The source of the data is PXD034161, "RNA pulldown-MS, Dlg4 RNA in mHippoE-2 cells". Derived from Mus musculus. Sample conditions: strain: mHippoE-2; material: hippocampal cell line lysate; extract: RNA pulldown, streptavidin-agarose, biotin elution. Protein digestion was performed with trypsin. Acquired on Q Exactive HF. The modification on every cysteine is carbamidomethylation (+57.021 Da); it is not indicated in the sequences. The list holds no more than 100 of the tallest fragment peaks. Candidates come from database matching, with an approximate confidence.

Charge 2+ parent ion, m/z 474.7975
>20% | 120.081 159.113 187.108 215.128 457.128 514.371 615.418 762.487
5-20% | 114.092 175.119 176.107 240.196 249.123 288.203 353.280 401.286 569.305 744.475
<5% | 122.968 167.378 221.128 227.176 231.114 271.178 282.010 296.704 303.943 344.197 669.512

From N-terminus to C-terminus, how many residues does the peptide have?
8 residues long.

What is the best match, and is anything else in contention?
SVFTLLLR, almost certain

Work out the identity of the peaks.
- immonium F, 120.081
- a2, 159.113
- y1, 175.119
- b2, 187.108
- FT-CO internal, 221.128
- LL internal, 227.176
- FT-H2O internal, 231.114
- FT internal, 249.123
- y2-NH3, 271.178
- y2, 288.203
- y3, 401.286
- y4, 514.371
- y5, 615.418
- y6-H2O, 744.475
- y6, 762.487

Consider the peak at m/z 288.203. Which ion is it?
The ion y2 accounts for m/z 288.203: the last 2 residues (LR), charge 1+.

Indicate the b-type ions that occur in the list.
b2.

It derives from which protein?
Codanin-1 (Cdan1, Q8CC12), residues 720 to 727.

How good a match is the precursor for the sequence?
Theoretical m/z = 474.7975, thus error = 0.0 ppm.